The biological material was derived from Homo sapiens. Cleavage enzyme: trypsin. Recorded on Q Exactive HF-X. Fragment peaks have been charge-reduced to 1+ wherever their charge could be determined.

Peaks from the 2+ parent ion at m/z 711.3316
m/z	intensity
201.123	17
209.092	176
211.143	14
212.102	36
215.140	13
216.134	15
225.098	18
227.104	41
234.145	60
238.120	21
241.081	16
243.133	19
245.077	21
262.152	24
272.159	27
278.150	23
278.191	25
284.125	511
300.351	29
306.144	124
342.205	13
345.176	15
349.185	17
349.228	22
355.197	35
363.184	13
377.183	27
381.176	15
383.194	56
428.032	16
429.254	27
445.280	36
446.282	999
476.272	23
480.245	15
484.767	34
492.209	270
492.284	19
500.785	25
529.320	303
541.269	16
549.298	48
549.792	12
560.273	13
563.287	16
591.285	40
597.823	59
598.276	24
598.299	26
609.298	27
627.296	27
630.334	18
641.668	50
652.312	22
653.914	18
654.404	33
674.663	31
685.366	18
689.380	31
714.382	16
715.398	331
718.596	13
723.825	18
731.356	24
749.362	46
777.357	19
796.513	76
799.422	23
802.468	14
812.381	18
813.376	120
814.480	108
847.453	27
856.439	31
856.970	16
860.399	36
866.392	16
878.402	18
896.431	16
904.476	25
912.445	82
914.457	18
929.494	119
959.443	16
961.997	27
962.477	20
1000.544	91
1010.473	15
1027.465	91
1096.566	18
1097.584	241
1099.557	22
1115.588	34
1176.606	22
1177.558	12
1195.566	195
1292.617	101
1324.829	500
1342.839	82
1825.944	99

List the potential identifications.
1) EPPADVWT[Phospho]PPAR[Label:13C(6)] 99%

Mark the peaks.
446.282 is y4; 284.125 is int(PAD); 715.398 is y6-H3PO4; 529.320 is y5-H3PO4; 492.209 is b5-H2O; 1097.584 is y10-H3PO4; 1195.566 is y10; 209.092 is b2-H2O; 306.144 is b3-H2O; 813.376 is y6; 929.494 is y8-H3PO4; 814.480 is y7-H3PO4; 1292.617 is y11; 1000.544 is y9-H3PO4; 1027.465 is y8; 912.445 is y7; 597.823 is y11-H3PO4 2+; 383.194 is int(PADV); 549.298 is y10-H3PO4 2+; 227.104 is b2; 591.285 is b6-H2O; 627.296 is y5; 609.298 is b6; 377.183 is b4-H2O; 429.254 is y4-NH3; 598.276 is y10 2+; 349.228 is y3; 777.357 is b7-H2O; 878.402 is b8-H3PO4; 381.176 is int(PPAD); 480.245 is int(PPADV); 1177.558 is y10-H2O; 549.792 is y10-H3PO4 2+ M+1

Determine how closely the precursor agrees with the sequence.
Referenced to the computed m/z of 711.3315, the error is +0.2 ppm.

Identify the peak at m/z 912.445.
m/z 912.445 is due to y7, that is, the last 7 residues (VWTPPAR), charge 1+.

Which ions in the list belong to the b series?
b2 and b6.

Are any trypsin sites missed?
Count: 0.